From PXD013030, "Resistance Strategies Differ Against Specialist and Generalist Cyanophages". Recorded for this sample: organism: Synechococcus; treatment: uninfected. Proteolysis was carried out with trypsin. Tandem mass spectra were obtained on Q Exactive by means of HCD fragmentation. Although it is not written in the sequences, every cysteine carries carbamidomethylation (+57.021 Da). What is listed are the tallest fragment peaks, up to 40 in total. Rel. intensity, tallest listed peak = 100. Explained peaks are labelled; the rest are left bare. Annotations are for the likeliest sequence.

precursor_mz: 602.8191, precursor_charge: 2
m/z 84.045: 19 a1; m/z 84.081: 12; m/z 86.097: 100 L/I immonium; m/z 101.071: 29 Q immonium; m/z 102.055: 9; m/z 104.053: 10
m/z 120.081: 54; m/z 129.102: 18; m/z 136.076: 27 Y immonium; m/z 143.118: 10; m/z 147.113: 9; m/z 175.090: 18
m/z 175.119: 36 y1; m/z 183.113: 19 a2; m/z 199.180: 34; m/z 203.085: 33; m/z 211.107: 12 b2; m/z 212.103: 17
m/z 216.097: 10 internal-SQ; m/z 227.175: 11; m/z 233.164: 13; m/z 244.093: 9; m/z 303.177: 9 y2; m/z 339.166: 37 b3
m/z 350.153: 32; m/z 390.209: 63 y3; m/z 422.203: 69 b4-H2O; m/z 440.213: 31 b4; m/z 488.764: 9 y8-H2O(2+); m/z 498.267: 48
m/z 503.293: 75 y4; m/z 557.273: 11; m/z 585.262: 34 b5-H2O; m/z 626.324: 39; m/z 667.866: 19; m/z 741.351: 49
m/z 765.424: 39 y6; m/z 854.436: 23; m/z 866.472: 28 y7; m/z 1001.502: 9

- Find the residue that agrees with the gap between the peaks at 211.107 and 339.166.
  A gap of 128.059 fits glutamine (Q), residue mass 128.059.

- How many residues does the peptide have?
  10 amino acid residues.

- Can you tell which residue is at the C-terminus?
  Arginine [R].

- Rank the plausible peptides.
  {"[Gln->pyro-Glu]-QVQTYVISQR": "confident"}

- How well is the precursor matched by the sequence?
  The calculated m/z comes out at 602.8197, for an error of -0.9 ppm.

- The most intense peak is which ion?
  At m/z 86.097: L/I immonium, corresponding to the immonium ion of leucine or isoleucine.

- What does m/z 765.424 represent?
  The ion at m/z 765.424 is y6, corresponding to the last 6 residues (YVISQR), charge 1+.